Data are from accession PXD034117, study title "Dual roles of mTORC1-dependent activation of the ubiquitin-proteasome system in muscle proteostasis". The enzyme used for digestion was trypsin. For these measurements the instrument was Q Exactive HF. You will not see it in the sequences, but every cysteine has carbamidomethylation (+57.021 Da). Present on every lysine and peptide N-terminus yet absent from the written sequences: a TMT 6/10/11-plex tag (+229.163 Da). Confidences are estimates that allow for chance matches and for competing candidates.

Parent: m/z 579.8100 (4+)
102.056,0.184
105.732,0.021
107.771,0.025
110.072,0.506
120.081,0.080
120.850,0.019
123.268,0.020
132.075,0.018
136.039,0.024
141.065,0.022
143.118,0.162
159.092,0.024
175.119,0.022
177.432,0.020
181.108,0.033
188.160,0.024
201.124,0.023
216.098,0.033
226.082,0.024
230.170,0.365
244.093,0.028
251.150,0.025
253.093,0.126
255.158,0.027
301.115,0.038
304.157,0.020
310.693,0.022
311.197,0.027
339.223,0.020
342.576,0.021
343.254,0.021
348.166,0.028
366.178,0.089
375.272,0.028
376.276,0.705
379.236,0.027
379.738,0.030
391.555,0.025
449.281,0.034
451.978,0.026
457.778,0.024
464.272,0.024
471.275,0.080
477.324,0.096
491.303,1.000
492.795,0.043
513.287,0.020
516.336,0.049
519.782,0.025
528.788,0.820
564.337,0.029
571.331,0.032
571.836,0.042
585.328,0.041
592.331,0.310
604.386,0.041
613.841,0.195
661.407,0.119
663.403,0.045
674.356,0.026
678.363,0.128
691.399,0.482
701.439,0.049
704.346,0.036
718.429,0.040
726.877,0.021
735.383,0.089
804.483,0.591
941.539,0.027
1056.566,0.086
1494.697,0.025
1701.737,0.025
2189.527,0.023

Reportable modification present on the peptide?
Negative.

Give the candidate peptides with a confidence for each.
FSQVLHDIGENEGGIDK (fairly confident, 90%)

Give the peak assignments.
m/z 376.276: y1
m/z 491.303: y2
m/z 604.386: y3
m/z 661.407: y4
m/z 718.429: y5
m/z 464.272: b2
m/z 592.331: b3
m/z 691.399: b4
m/z 804.483: b5
m/z 941.539: b6
m/z 471.275: b6²⁺
m/z 1056.566: b7
m/z 528.788: b7²⁺
m/z 585.328: b8²⁺
m/z 613.841: b9²⁺
m/z 678.363: b10²⁺
m/z 735.383: b11²⁺
m/z 519.782: b7-H2O²⁺
m/z 726.877: b11-NH3²⁺
m/z 564.337: a3
m/z 663.403: a4
m/z 216.098: internal SQ
m/z 226.082: internal EN-H2O
m/z 244.093: internal EN
m/z 251.150: internal LH
m/z 253.093: internal HD
m/z 301.115: internal GEN
m/z 366.178: internal LHD
m/z 102.056: E immonium
m/z 110.072: H immonium
m/z 120.081: F immonium
m/z 230.170: intact tag

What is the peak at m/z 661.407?
That's y4 at m/z 661.407, in other words the last 4 residues (GIDK), charge 1+.

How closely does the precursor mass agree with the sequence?
Using the theoretical m/z of 579.8114, one obtains an error of -2.3 ppm.

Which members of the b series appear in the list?
b2, b3, b4, b5, b6, b7, b8, b9, b10 and b11.

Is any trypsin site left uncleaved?
Count: 0.